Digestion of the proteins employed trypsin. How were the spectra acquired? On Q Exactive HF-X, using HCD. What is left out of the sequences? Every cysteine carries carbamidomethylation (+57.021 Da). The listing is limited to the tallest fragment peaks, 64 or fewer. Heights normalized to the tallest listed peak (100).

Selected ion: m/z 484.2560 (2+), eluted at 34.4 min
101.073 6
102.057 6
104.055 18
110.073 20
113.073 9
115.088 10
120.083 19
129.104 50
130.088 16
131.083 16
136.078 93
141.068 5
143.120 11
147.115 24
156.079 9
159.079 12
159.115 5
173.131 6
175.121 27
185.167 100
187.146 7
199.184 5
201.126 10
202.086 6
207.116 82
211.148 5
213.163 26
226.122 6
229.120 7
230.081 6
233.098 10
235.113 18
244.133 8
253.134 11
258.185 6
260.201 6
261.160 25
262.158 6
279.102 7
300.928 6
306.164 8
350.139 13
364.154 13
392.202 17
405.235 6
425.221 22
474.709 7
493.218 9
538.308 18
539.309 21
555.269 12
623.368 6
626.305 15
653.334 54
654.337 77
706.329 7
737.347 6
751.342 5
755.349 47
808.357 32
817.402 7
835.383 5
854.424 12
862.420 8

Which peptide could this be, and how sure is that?
LVEAYMNK
Match probability: 0.99

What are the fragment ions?
y1 (147.115); y2 (261.160); y3 (392.202); y4 (555.269); y5 (626.305); y6 (755.349); y7 (854.424); b2 (213.163); y1-H2O (129.104); y1-NH3 (130.088); y2-NH3 (244.133); a2 (185.167); internal EAY (364.154); imm E (102.057); imm M (104.055); imm Y (136.078)

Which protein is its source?
Putative transcriptional regulator (BTBSAS_20008, A0A1D2KS64, Brochothrix thermosphacta), residues 108 to 115.